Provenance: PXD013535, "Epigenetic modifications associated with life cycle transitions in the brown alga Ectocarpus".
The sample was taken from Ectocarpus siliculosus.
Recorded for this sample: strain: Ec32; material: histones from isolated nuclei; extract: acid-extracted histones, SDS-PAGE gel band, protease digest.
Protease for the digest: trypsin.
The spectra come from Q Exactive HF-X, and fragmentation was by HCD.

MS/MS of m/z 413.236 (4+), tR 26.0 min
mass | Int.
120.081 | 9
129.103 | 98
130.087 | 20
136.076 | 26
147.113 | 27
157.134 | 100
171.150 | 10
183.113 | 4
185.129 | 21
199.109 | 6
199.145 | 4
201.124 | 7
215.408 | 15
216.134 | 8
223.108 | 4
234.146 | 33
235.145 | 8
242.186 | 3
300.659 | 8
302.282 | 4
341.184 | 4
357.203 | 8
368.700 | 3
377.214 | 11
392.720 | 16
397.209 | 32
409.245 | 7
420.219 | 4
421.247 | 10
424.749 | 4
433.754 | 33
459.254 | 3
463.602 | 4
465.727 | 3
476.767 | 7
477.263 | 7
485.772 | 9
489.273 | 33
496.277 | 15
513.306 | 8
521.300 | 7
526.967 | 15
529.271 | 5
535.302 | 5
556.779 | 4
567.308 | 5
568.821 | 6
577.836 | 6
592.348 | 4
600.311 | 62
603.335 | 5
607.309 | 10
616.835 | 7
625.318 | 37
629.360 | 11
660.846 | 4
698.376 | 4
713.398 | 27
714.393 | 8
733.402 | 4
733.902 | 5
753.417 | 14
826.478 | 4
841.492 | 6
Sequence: ALAKREDIKEVYSK, 99%
Elemental formula: C73H124N20O23; Cleavages seen: 9 of 13; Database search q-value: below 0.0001; Source protein: 60S ribosomal protein L36 (Esi_0200_0017, D7FQH6); Species: Ectocarpus siliculosus; Neutral mass: 1648.915 Da
Explained peaks: y1 (147.11); y2 (234.15); y3 (397.21); y3^2+ (199.11); y4 (496.28); y5 (625.32); y6 (753.42); y6^2+ (377.21); y7^2+ (433.75); y12^2+ (733.40); y12^3+ (489.27); y13^3+ (526.97); b2 (185.13); b7^2+ (392.72); b9^2+ (513.31); b10^2+ (577.84); y1-H2O (129.10); y1-NH3 (130.09); y2-H2O (216.13); y5-H2O (607.31); y6-NH3^2+ (368.70); y7-H2O^2+ (424.75); b10-H2O^2+ (568.82); a2 (157.13); internal IK (242.19); internal KRED (529.27); imm(Y) (136.08); y12^2+ isotope (733.90)